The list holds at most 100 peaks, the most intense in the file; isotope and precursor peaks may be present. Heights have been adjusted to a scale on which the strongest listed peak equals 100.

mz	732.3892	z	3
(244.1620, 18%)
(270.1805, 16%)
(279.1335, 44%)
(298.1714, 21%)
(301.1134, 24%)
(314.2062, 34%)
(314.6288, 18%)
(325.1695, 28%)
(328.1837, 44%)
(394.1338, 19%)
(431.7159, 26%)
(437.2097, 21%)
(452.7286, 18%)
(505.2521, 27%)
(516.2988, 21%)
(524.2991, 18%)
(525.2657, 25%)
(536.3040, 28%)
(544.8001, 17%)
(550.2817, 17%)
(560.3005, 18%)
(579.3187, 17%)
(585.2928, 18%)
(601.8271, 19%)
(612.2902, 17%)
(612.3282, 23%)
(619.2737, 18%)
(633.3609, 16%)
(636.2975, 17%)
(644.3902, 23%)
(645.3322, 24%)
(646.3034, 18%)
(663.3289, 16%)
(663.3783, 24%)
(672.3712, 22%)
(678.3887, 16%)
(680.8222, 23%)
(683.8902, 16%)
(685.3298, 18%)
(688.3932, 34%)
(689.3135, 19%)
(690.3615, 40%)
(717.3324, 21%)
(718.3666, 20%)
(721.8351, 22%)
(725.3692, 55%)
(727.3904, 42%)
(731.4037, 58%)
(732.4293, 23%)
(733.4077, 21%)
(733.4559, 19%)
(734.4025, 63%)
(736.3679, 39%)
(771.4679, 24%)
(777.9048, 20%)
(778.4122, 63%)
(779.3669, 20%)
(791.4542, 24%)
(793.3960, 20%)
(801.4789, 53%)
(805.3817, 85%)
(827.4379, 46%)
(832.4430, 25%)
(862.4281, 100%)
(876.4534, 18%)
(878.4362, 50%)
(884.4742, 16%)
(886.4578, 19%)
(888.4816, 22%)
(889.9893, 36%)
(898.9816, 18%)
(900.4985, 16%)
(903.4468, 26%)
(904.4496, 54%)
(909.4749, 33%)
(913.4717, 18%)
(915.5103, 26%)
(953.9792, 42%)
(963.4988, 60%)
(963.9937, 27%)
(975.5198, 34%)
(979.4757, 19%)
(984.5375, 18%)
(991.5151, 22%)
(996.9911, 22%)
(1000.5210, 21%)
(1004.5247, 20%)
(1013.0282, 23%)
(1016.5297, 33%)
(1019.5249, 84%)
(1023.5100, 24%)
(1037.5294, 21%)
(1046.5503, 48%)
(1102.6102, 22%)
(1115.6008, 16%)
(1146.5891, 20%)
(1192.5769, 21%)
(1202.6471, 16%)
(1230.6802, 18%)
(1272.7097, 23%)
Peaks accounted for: y6 = 725.3692 | y7 = 862.4281 | y7^2+ = 431.7159 | y8 = 975.5198 | y9^2+ = 544.8001 | y12^2+ = 727.3904 | y13^2+ = 777.9048 | y14^2+ = 827.4379 | y17^2+ = 963.4988 | y18^2+ = 1013.0282 | b3 = 270.1805 | y12-18^2+ = 718.3666 | y18-17^2+ = 1004.5247 | b6-17 = 525.2657 | b12-18 = 1202.6471 | y17^2+ 13C = 963.9937
ID: GLVGNTVTYTTLIHGFFQAR
Assignment confidence: highly likely
Mods: none; Molecular formula: C101H155N27O28; Theoretical neutral mass: 2194.1535 Da; Precursor error: -3.5 ppm; Bonds covered: 9 of 19; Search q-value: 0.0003

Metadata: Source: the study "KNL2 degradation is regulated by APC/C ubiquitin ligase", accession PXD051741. Biological source: Arabidopsis thaliana. Conditions of this sample: extract: IgG bead affinity purification, in-gel tryptic digest. The protease used was trypsin. Instrument of acquisition: maXis.